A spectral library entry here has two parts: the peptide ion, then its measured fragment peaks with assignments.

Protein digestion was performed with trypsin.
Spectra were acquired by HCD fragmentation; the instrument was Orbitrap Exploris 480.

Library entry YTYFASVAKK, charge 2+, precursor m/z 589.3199
101.505:3
110.072:6
120.082:3 imm. F
129.103:28 y1-H2O
129.113:3
130.087:5 y1-NH3
131.929:2
136.076:100 imm. Y
143.119:4
147.114:10 y1
159.078:8 internal AS
166.115:3
175.120:6
183.151:3
192.103:30
200.141:7 internal AK
202.087:4
219.113:3 internal FA
230.083:3
237.094:3
237.125:69 a2
243.111:3
247.109:16 b2-H2O
265.120:35 b2
272.172:6
275.210:8 y2
283.147:9 internal YF-CO
288.206:8
306.147:3 internal FAS
311.142:5 internal YF
346.246:12 y3
382.181:5 internal YFA
410.173:17 b3-H2O
428.186:3 b3
442.897:8
443.228:3
443.562:3
445.314:6 y4
457.266:18 y8++
458.237:3
469.217:3
476.251:3
507.789:15 y9++
512.939:6
513.275:6
532.347:19 y5
547.259:3
550.271:3
571.327:3
580.317:6 prec-H2O++
595.312:6
603.387:45 y6
622.335:3
663.841:12
675.387:3
676.392:7
720.884:5
750.456:59 y7
768.913:13
776.464:4
913.519:78 y8
996.547:3 y9-H2O
1007.464:3
1014.568:25 y9
P(correct): 99%

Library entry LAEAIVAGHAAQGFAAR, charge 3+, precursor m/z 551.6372
102.056:11 imm. E
110.072:27 imm. H
120.082:7 imm. F
129.103:38
136.076:28
143.119:7
155.083:6
157.134:100 a2
172.110:7 internal AQ-CO
173.093:11 internal AE-CO
175.120:19 y1
182.094:9
185.129:91 b2
185.166:6 internal IV-CO
187.109:12
187.145:20
195.090:9 internal GH
200.104:10 internal AQ
201.088:39 internal AE
213.161:7 internal IV
266.128:10 internal AGH
272.126:27 internal AEA
296.161:12 b3-H2O
313.189:13
314.173:46 b3
317.197:9 y3
337.162:7 internal AGHA
343.212:8
357.215:10 a4
371.194:6
385.208:33 b4
436.237:9
444.260:16
459.227:8
464.743:30 y9++
475.736:6
484.280:8
493.255:27 y10++
521.285:26 y5
528.772:63 y11++
543.312:51
557.344:29
578.308:78 y12++
628.380:48
634.849:37 y13++
649.346:25 y6
654.707:15
657.375:12
670.368:37 y14++
697.406:9
703.396:10
720.381:59 y7
725.889:11 y15-H2O++
726.385:16 y15-NH3++
734.888:43 y15++
770.416:31 y16++
791.429:98 y8
889.506:24
904.528:31
928.475:20 y9
975.568:6
985.501:51 y10
1056.540:54 y11
1155.603:23 y12
P(correct): 99%